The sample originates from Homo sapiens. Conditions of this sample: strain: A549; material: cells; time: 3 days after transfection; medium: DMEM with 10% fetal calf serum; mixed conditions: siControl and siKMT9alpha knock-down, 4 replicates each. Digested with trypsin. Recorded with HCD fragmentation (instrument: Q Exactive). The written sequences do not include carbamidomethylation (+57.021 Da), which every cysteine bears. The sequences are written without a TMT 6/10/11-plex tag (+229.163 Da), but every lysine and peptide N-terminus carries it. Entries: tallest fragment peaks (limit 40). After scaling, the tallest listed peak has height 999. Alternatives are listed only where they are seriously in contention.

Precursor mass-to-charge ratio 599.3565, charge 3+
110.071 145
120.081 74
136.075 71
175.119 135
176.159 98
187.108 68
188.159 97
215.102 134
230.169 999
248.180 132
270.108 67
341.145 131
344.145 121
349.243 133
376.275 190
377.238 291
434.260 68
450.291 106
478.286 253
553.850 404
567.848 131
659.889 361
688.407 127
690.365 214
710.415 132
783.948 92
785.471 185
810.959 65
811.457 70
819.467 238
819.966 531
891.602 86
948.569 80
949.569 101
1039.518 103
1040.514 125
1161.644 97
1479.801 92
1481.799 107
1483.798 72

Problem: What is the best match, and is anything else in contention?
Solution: FTPDSQTGKK (99%)

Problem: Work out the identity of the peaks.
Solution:
mz,ion
376.275,y1
891.602,y4
553.850,y6^2
659.889,y8^2
710.415,y9^2
377.238,b1
478.286,b2
690.365,b4
349.243,a1
450.291,a2
120.081,Imm-F
230.169,whole tag

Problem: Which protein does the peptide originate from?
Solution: Pre-mRNA-splicing regulator WTAP (WTAP, Q15007), residues 147 to 156.

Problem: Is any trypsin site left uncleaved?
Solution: 1, on the C-terminal side of K9.

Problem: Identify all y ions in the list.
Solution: y1, y4, y6, y8 and y9.